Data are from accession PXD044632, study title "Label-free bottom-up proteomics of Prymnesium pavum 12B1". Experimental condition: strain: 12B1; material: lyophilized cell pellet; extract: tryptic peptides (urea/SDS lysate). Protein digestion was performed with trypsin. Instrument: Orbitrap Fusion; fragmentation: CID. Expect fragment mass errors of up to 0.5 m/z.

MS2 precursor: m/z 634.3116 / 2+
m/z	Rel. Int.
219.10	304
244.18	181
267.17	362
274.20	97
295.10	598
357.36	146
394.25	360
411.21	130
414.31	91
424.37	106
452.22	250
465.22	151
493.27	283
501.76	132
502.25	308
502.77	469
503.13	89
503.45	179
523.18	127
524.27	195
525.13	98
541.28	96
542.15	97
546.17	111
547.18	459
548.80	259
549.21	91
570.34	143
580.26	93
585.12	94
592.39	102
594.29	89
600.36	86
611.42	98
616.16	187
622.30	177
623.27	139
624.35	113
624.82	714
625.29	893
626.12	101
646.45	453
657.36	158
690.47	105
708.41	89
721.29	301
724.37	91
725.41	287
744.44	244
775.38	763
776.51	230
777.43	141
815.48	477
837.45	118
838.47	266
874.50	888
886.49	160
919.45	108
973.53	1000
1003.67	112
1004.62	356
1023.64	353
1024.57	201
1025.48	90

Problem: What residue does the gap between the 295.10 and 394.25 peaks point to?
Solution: Spacing 99.15 -> valine (V), residue mass 99.07.

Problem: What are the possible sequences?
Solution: YMVVEVPSTDK
Estimated confidence: 99%
Next best: none

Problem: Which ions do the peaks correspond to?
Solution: y2-H2O at 244.18; a2 at 267.17; y5^2 at 274.20; b2 at 295.10; b3 at 394.25; a4 at 465.22; b4 at 493.27; y5 at 547.18; a5 at 594.29; b5 at 622.30; precursor-H2O^2 at 625.29; y6 at 646.45; b6 at 721.29; y7 at 775.38; y7 13C at 776.51; y8 at 874.50; y9 at 973.53

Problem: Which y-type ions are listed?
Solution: y5, y6, y7, y8 and y9.

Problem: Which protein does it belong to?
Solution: Bicarbonate transporter-like transmembrane domain-containing protein (AB1Y20_011172, A0AB34INS8), residues 588 to 598.

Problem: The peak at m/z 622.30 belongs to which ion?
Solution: What appears at m/z 622.30 is b5, namely the first 5 residues (YMVVE), charge 1+.